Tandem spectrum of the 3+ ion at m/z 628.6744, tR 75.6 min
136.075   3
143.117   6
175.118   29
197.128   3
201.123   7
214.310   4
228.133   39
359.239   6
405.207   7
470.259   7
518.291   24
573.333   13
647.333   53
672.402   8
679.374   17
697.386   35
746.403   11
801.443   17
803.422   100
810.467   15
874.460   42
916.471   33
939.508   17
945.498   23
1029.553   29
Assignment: TPVTAGLGLEAAGVELTER
Match probability: 0.98
Molecular formula: C81H138N22O29
Theoretical neutral mass: 1883.0000 Da
Precursor mass error: +0.7 ppm
Share of listed intensity explained: 75%
Bonds covered: 11 of 18
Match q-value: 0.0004
Measured neutral mass: 1883.001 Da
Order not shown by the fragments: T1-A5, G6-G8, T17-E18
Annotated peaks:
175.118 y1
197.128 internal-PV
201.123 internal-VT
228.133 internal-GLG
405.207 y3
470.259 b5
518.291 y4
647.333 y5
697.386 b8
746.403 y6
803.422 y7
810.467 b9
874.460 y8
939.508 b10
945.498 y9

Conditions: Ancient dental calculus from individuals at archaeological sites in the Eastern Eurasian steppe was analysed by shotgun proteomics to detect dietary milk proteins. The aim was to date the onset of ruminant and horse dairying across about 5000 years. Conditions of this sample: organism: Homo sapiens (ancient); material: dental calculus; extract: demineralized, SP3 protein extraction. Digestion of the proteins employed trypsin. The peptides were measured on Q Exactive.